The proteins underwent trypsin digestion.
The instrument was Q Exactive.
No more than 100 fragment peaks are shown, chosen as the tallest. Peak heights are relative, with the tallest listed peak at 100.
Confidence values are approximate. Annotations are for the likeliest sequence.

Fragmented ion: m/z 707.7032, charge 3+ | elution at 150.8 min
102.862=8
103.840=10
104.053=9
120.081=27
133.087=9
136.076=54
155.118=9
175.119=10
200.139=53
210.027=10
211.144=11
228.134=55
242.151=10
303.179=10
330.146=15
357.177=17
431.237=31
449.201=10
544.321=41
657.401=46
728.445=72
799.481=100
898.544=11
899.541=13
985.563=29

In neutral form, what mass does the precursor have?
2120.088 Da, which is the difference m/z − 1.00728 multiplied by 3.

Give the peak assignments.
799.481: y7, 728.445: y6, 228.134: b2, 136.076: imm Y, 200.139: a2, 657.401: y5, 544.321: y4, 431.237: y3, 985.563: y9, 357.177: b3, 898.544: y8, 303.179: y2, 175.119: y1, 449.201: internal-YGLD, 242.151: internal-LQ

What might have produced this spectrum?
#1 NLEAYGLDPYSVAAILQQR, secure, 99%

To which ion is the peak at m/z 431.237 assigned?
m/z 431.237: y3, the last 3 residues (QQR), charge 1+.

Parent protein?
Eukaryotic translation initiation factor 2D (EIF2D, P41214), residues 509 to 527.